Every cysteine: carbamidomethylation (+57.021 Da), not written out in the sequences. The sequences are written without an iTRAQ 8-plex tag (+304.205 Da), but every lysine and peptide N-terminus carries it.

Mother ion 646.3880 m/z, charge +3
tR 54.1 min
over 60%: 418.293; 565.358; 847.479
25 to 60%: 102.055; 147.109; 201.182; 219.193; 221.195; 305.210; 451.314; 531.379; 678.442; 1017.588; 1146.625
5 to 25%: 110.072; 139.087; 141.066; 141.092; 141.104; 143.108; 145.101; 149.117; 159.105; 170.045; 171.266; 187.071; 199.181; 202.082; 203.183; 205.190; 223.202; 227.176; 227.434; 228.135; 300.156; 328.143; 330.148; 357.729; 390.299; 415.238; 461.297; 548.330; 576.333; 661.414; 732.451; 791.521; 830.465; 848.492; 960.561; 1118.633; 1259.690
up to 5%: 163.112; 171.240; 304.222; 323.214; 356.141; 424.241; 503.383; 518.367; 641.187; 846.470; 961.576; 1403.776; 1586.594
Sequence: LLNSDLGELINK [very strong]
Modified residues: only the fixed ones
Calculated mass: 1936.1455 Da
Explained intensity: 64%
Cleavages seen: 10 of 11
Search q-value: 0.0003
Measured neutral mass: 1936.142 Da
Explained peaks:
  847.48 b5
  418.29 b1
  565.36 y2
  1146.63 b8
  451.31 y1
  531.38 b2
  1017.59 b7
  678.44 y3
  305.21 tag ion
  102.06 E immonium
  187.07 int GE
  960.56 b6
  199.18 int LI-28
  548.33 y2-17
  1118.63 a8
  228.14 int LN
  732.45 b4
  227.18 int LI
  791.52 y4
  300.16 int LGE
  202.08 int NS
  661.41 y3-17
  390.30 a1
  503.38 a2

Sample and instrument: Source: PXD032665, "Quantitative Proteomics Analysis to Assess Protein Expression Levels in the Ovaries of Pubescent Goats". Source species: Capra hircus. Experimental condition: strain: Anhui white goat; material: ovary; itraq mix: prepubertal and pubertal ovaries. The digestion used trypsin. Tandem mass spectra were obtained on Q Exactive HF.